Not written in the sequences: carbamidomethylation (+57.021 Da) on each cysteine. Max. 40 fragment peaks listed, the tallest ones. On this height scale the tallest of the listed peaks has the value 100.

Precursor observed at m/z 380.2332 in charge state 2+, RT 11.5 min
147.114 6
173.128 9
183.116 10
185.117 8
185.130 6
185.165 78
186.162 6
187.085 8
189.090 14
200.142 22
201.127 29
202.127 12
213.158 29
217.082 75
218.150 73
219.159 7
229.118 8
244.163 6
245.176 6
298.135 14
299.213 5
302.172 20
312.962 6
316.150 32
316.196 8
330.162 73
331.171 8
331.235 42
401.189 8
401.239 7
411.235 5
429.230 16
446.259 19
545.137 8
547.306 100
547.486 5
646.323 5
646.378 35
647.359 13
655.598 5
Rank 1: LVTDLAK 99%
Modifications: none | Theoretical neutral mass: 758.4538 Da | Mass error: -2.6 ppm | Explained intensity: 82% | Cleavages seen: 6 of 6 | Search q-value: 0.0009 | Measured neutral mass: 758.452 Da | Order taken from the database: none
Assignments: 547.306 is y_5, 185.165 is a_2, 217.082 is int(TD), 218.150 is y_2, 330.162 is int(TDL), 331.235 is y_3, 646.378 is y_6, 316.150 is int(VTD), 213.158 is b_2, 201.127 is y_2-NH3, 200.142 is y_2-H2O, 446.259 is y_4, 429.230 is b_4, 298.135 is int(VTD-H2O), 189.090 is int(TD-CO), 229.118 is int(DL), 331.171 is int(TDL) M+1, 401.239 is a_4, 147.114 is y_1, 185.130 is int(LA), 411.235 is b_4-H2O

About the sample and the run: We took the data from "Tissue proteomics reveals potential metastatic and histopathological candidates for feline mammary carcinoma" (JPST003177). The study profiles the tissue proteome of feline mammary carcinoma to find candidate markers of metastasis and of histological grade and type. Tumour tissues from cats with metastatic and non-metastatic carcinoma, of various grades and types, were analysed by shotgun LC-MS/MS, with control tissues for comparison. Most samples were injected several times. Recorded for this sample: organism: Felis catus; health: feline mammary carcinoma. The proteins were cleaved with trypsin.